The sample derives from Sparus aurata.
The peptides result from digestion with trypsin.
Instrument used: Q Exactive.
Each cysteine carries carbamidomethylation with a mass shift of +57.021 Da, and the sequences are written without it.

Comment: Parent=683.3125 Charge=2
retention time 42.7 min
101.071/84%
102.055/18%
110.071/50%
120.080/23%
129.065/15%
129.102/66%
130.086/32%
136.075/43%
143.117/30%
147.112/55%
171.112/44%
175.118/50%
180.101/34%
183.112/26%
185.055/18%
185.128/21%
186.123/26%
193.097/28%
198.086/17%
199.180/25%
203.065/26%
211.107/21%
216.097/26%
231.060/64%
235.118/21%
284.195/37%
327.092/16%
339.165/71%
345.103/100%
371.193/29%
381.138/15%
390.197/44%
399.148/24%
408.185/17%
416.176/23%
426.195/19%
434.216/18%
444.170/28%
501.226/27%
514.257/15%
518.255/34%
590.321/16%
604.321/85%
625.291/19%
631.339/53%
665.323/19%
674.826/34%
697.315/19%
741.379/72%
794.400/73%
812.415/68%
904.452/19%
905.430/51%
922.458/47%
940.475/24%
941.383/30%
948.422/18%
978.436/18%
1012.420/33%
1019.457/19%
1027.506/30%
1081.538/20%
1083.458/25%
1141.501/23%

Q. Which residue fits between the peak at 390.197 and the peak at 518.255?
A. The separation is 128.058, consistent with glutamine (Q) at residue mass 128.059.

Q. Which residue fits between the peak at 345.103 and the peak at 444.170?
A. A difference of 99.067 is observed; it matches valine (V), residue mass 99.068.

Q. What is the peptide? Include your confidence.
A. DDNVQYLQNEK (confidence 0.90)

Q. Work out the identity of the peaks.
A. 101.07 Q immonium; 102.06 E immonium; 129.10 y1-H2O; 130.09 y1-NH3; 136.08 Y immonium; 147.11 y1; 203.07 a2; 231.06 b2; 327.09 b3-H2O; 345.10 b3; 390.20 y3; 416.18 a4; 444.17 b4; 501.23 y4-NH3; 518.26 y4; 631.34 y5; 794.40 y6; 904.45 y7-H2O; 905.43 y7-NH3; 922.46 y7